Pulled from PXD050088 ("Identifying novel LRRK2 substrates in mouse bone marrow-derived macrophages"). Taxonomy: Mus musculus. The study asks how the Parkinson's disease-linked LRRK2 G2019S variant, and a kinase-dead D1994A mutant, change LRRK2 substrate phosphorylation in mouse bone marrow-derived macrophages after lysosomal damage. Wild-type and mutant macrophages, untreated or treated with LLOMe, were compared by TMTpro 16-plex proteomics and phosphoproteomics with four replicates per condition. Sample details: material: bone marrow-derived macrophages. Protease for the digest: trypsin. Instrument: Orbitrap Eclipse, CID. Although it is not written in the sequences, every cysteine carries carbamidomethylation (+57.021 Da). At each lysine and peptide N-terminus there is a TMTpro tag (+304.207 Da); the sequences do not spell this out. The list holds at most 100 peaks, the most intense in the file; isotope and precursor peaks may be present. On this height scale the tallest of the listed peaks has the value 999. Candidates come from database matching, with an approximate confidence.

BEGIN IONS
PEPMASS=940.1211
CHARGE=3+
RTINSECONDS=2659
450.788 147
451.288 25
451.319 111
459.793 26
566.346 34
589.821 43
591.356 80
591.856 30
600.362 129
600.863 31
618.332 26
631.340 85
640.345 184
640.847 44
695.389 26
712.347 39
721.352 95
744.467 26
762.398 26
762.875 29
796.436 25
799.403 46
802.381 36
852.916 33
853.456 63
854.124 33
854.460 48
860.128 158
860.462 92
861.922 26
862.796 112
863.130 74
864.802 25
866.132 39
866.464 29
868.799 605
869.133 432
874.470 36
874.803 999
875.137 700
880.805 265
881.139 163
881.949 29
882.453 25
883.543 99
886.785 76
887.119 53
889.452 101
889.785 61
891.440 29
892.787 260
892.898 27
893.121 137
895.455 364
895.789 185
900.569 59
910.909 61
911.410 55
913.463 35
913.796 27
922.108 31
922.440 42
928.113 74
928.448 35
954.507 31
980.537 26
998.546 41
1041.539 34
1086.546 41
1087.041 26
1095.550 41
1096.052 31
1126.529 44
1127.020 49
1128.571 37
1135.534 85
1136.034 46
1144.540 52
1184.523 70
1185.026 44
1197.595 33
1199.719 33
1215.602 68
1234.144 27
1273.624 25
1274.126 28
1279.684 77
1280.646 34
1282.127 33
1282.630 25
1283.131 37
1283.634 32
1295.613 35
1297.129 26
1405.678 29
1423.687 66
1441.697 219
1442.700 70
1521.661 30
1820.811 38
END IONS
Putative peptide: RSRLT[+79.9663]PTT[+79.9663]PESSSTGTEDK
Assignment confidence: 0.80
Lower-ranked matches: RS[+79.9663]RLTPTT[+79.9663]PESSSTGTEDK (0.15)
Too few site-determining ions to place the modification firmly.
From protein: Sequestosome-1 (Sqstm1, Q64337)
Fragment ions for the leading candidate: b5-H3PO4^2+ at 450.79; b5-H3PO4^2+ isotope at 451.29; y1 at 451.32; y2 at 566.35; b7-H2O^2+ at 589.82; b8-H3PO4^2+ at 640.35; b8-H3PO4^2+ isotope at 640.85; y3 at 695.39; y11-H2O^2+ at 712.35; y11^2+ at 721.35; y12-H3PO4^2+ at 762.88; y4 at 796.44; b10^2+ at 802.38; y5 at 853.46; y5 isotope at 854.46; y14-H3PO4^2+ at 861.92; b5-H3PO4 at 900.57; y14^2+ at 910.91; y14^2+ isotope at 911.41; y6 at 954.51; b5-H2O at 980.54; b5 at 998.55; y7 at 1041.54; y8 at 1128.57; b18-H3PO4^2+ at 1135.53; b18-H3PO4^2+ isotope at 1136.03; b18^2+ at 1184.52; b18^2+ isotope at 1185.03; y9-H2O at 1197.60; y9 at 1215.60; b8-H3PO4 at 1279.68; y11-H2O at 1423.69; y11 at 1441.70; y11 isotope at 1442.70; y14 at 1820.81